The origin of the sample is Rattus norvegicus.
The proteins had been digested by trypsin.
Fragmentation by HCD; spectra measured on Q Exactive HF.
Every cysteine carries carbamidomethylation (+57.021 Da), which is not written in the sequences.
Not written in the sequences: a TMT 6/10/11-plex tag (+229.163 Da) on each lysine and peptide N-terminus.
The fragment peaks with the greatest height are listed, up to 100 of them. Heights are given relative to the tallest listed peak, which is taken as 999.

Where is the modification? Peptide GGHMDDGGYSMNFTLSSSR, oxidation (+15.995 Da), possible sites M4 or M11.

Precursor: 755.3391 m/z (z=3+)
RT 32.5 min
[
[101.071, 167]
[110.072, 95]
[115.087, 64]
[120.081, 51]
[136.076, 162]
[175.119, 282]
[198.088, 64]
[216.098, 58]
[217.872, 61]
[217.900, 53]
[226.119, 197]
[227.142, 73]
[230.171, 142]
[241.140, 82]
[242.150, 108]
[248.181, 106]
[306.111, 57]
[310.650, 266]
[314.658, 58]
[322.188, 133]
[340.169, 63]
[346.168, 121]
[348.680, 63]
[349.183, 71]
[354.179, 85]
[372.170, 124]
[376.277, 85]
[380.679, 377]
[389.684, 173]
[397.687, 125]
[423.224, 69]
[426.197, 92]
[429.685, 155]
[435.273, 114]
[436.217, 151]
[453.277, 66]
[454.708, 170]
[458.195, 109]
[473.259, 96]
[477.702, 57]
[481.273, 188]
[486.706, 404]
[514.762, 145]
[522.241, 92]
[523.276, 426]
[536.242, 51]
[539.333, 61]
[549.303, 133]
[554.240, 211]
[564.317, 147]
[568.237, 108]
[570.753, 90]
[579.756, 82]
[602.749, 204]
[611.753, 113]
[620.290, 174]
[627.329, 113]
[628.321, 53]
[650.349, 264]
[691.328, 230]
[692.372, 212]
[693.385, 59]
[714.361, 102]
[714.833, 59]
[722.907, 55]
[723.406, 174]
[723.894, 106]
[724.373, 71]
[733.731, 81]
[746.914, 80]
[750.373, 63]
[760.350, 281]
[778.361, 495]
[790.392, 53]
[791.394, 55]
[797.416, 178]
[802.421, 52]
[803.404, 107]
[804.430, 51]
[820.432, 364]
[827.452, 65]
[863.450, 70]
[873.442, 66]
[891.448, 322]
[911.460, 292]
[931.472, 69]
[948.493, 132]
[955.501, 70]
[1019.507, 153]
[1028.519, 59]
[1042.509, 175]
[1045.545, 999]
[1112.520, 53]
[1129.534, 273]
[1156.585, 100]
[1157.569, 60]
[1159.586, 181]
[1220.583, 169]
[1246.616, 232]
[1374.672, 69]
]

The answer is M4, corresponding to GGHM[+15.9949]DDGGYSMNFTLSSSR. Evidence: b8²⁺ at 486.706, y9 at 1042.509 and y10 at 1129.534. Fits M4. Does not fit M11.

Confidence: 0.99
Fragment matches: 175.119 y1, 349.183 y3, 436.217 y4, 549.303 y5, 650.349 y6, 797.416 y7, 911.460 y8, 1042.509 y9, 1129.534 y10, 481.273 b3, 241.140 b3²⁺, 314.658 b4²⁺, 372.170 b5²⁺, 429.685 b6²⁺, 458.195 b7²⁺, 486.706 b8²⁺, 568.237 b9²⁺, 611.753 b10²⁺, 477.702 b8-H2O²⁺, 602.749 b10-H2O²⁺, 453.277 a3, 110.072 Imm-H, 120.081 Imm-F, 136.076 Imm-Y, 230.171 intact tag
Likely co-fragmented peptide: ENM[+15.9949]ASLQSNPQQQELFR/3 at m/z 755.71, with 322.188 y2, 435.273 y3, 473.259 b2, 564.317 y4, 620.290 b3, 691.328 b4, 692.372 y5, 778.361 b5, 820.432 y6, 891.448 b6, 948.493 y7, 1019.507 b7, 1045.545 y8, 1159.586 y9, 1220.583 b9, 1246.616 y10, 1374.672 y11